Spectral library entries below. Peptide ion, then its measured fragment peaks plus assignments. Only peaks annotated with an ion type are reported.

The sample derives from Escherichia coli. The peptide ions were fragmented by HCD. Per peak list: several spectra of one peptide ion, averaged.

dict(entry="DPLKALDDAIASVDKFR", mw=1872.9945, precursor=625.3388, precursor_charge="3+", peaks=[(120.08,999,"imm. F"),(158.09,45,"y1-NH3"),(175.12,259,"y1"),(185.09,116,"a2"),(213.09,133,"b2"),(254.15,47,"b5-H2O++"),(302.10,48,"int. DDA"),(322.19,68,"y2"),(326.17,66,"b3"),(450.28,368,"y3"),(490.26,265,"int. VDKF"),(525.30,52,"b5"),(565.31,185,"y4"),(638.39,49,"b6"),(664.37,87,"y5"),(751.41,294,"y6"),(805.42,50,"y7-NH3"),(822.44,460,"y7"),(868.44,61,"b8"),(935.53,72,"y8"),(939.47,88,"b9")])
Posterior probability: 99%

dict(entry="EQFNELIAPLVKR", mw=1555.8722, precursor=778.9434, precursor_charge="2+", peaks=[(120.08,331,"imm. F"),(157.13,76,"int. IA-CO"),(175.12,608,"y1"),(183.15,126,"int. PL-CO"),(185.13,116,"int. IA"),(211.15,162,"int. PL"),(216.10,58,"int. NE-CO"),(226.08,58,"int. NE-H2O"),(230.12,64,"a2"),(234.13,78,"int. FN-CO"),(240.10,395,"b2-H2O"),(244.09,138,"int. NE"),(258.11,445,"b2"),(262.12,181,"int. FN"),(303.22,96,"y2"),(310.21,115,"int. PLV"),(357.18,95,"int. NEL"),(385.26,291,"y3-NH3"),(387.17,112,"b3-H2O"),(391.16,180,"int. FNE"),(405.18,70,"b3"),(502.20,94,"b4-NH3"),(612.42,582,"y5"),(630.26,365,"b5-H2O"),(631.25,140,"b5-H2O M+1"),(648.26,94,"b5"),(650.39,88,"y11++"),(683.46,999,"y6"),(743.35,98,"b6-H2O"),(769.94,125,"prec-H2O++"),(770.44,143,"prec-NH3++"),(796.55,866,"y7"),(909.63,554,"y8"),(1038.68,265,"y9"),(1152.72,329,"y10"),(1299.79,303,"y11")])
Posterior probability: 99%